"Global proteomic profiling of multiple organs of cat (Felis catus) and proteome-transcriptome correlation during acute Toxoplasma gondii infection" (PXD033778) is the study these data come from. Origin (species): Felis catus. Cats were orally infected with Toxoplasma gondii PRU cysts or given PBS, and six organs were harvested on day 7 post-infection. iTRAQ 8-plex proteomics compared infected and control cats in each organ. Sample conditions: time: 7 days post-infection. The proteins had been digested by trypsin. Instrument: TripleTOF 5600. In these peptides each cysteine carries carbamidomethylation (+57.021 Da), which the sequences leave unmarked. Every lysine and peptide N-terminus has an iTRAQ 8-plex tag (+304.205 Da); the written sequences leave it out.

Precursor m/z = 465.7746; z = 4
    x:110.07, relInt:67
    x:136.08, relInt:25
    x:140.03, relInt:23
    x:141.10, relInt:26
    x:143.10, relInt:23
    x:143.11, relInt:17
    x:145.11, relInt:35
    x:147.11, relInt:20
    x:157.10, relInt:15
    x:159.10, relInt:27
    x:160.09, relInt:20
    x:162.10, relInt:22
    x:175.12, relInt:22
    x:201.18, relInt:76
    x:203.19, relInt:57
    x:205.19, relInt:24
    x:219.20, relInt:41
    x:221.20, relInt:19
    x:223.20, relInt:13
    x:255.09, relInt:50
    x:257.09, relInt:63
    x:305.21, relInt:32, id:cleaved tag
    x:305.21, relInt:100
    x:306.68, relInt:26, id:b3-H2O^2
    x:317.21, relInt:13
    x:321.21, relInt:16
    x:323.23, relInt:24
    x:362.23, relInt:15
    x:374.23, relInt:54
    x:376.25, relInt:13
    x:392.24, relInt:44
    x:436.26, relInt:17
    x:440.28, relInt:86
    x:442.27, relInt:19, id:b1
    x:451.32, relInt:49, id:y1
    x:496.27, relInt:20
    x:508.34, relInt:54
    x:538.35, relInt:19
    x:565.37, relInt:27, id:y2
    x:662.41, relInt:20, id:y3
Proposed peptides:
1. HSTVLENLPNK, 90%
Mods: only the fixed ones | Monoisotopic mass: 1859.0726 Da | Precursor mass error: -1.8 ppm | Intensity explained: 13% | Species: Felis catus | Precursor neutral mass: 1859.069 Da